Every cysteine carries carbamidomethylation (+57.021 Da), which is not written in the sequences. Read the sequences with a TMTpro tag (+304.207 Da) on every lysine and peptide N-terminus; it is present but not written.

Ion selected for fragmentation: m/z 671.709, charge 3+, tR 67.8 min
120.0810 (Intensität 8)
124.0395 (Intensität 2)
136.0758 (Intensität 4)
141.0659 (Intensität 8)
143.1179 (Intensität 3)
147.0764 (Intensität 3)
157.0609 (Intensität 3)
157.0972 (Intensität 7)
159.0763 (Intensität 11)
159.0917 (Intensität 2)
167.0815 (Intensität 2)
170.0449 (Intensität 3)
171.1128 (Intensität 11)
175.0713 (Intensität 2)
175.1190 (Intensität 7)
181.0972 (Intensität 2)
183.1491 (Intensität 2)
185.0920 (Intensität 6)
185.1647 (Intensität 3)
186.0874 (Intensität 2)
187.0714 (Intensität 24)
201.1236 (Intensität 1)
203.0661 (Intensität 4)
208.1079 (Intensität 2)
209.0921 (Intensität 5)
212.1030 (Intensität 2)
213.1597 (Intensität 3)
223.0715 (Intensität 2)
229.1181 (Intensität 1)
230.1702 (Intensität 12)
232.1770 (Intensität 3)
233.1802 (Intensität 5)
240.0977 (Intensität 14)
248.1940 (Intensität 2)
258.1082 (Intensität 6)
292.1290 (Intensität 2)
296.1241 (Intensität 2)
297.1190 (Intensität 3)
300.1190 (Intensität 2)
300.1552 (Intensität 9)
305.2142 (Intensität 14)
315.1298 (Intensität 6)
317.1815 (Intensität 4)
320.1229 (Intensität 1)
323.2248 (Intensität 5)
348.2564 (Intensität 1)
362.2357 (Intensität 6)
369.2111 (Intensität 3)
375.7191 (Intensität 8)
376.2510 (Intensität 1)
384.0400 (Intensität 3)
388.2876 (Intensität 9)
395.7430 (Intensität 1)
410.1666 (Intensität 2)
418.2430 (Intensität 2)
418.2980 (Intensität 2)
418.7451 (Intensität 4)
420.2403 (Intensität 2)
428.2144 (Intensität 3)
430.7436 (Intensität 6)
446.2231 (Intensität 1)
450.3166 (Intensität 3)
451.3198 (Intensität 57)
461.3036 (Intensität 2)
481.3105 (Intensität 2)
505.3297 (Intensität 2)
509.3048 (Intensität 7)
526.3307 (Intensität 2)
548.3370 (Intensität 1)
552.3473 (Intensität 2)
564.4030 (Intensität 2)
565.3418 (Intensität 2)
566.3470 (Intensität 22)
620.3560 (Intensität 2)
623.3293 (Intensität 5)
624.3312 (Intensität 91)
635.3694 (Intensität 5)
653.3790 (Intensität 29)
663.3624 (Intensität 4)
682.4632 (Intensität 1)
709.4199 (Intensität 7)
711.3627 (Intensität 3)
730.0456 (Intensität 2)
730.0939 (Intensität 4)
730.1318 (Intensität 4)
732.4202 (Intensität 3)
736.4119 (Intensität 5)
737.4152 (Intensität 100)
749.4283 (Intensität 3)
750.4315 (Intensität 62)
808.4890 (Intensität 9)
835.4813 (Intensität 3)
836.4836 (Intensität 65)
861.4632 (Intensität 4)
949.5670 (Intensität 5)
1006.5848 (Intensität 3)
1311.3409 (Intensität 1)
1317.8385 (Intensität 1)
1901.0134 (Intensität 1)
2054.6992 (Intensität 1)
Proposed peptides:
- GFDLVLGEQPSDK, almost certain
Modified residues: only the fixed ones
Formula: C78[13C]14H147N17[15N]4O28
Intensity explained: 79%
Bond coverage: 11 of 12
Measured neutral mass: 2012.105 Da
Residues the ladder does not order: E8-Q9
Annotated peaks:
m/z 120.0810: immonium F
m/z 143.1179: internal LG-28
m/z 157.0972: internal PS-28
m/z 159.0763: internal GE-28
m/z 167.0815: internal PS-18
m/z 171.1128: internal LG
m/z 175.0713: internal SD-28
m/z 185.0920: internal PS
m/z 185.1647: internal LV-28
m/z 187.0714: internal GE
m/z 201.1236: internal DL-28
m/z 203.0661: internal SD
m/z 213.1597: internal LV
m/z 229.1181: internal DL
m/z 240.0977: internal EQ-18
m/z 258.1082: internal EQ
m/z 297.1190: internal GEQ-18
m/z 300.1190: internal PSD
m/z 300.1552: internal LGE
m/z 305.2142: intact tag
m/z 315.1298: internal GEQ
m/z 362.2357: b1
m/z 375.7191: y4(2+)
m/z 428.2144: internal LGEQ
m/z 430.7436: y5-18(2+)
m/z 451.3198: y1
m/z 481.3105: a2
m/z 509.3048: b2
m/z 548.3370: y2-18
m/z 566.3470: y2
m/z 624.3312: b3
m/z 635.3694: y3-18
m/z 653.3790: y3
m/z 709.4199: a4
m/z 732.4202: y4-18
m/z 737.4152: b4
m/z 750.4315: y4
m/z 808.4890: a5
m/z 836.4836: b5
m/z 861.4632: y5-17
m/z 949.5670: b6
m/z 1006.5848: b7

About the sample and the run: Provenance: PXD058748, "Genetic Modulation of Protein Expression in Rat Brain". The sample analysed here came from Rattus norvegicus. Experimental condition: material: whole brain. Proteolysis: trypsin. Acquisition details: instrument Orbitrap Fusion, fragmentation HCD.